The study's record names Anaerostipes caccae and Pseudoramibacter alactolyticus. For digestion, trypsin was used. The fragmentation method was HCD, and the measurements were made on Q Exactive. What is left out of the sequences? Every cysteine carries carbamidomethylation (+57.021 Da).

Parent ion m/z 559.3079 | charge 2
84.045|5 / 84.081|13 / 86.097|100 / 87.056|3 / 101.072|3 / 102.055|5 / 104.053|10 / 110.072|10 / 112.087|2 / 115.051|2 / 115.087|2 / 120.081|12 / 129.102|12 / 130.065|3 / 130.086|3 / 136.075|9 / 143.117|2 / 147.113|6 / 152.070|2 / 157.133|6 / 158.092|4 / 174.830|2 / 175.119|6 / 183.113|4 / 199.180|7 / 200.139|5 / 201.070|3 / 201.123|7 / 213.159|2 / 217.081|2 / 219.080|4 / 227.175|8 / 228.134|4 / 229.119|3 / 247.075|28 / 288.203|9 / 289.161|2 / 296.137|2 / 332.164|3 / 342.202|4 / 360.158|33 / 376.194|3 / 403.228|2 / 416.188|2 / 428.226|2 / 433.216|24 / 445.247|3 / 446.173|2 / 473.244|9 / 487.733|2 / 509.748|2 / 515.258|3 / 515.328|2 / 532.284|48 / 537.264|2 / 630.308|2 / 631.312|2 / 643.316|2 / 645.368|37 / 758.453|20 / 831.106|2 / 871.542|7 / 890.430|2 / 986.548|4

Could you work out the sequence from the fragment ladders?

The precursor ion (m/z 559.3079, charge 2+) has a neutral mass of 1116.601 Da.

In the y series, reading runs from the C-terminus and begins at water plus a proton (19.018):
y1 175.119: +156.101 = R
y ion 289.161: +114.042 = tentatively N, or G + G
y ion 376.194: +87.033 = S
y ion 433.216: +57.022 = G
y ion 532.284: +99.068 = V
y ion 645.368: +113.084 = L/I
y ion 758.453: +113.085 = L/I
y ion 871.542: +113.089 = L/I
MH+ exceeds the last y ion by 246.07, corresponding to possibly D + M

b series, N-terminal end first, starting from the mass of a proton (1.007):
b2 247.075: +246.068 = possibly D + M
b3 360.158: +113.083 = L/I
b4 473.244: +113.086 = L/I

Putting the steps together: [246.068 Da]LLLVGS[114.042 Da]R. This is not a full sequence. Each L may be isoleucine.

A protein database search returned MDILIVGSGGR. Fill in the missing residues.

246.068 Da is MD, whose residues add up to 246.067.
114.042 Da is GG, whose residues add up to 114.043.
Total: 1116.596 Da calculated, 1116.601 Da from the precursor.

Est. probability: 0.99
Annotated peaks:
- 86.097: imm. L/I
- 87.056: int(GG-CO)
- 104.053: imm. M
- 112.087: imm. R-NH3
- 115.051: int(GG)
- 158.092: y1-NH3
- 175.119: y1
- 199.180: int(IL-CO)
- 201.123: int(DI-CO)
- 213.159: int(IV)
- 219.080: a2
- 227.175: int(IL)
- 229.119: int(DI)
- 247.075: b2
- 289.161: y3
- 332.164: a3
- 342.202: int(DIL)
- 360.158: b3
- 376.194: y4
- 416.188: y5-NH3
- 433.216: y5
- 445.247: a4
- 473.244: b4
- 515.258: y6-NH3
- 532.284: y6
- 645.368: y7
- 758.453: y8
- 871.542: y9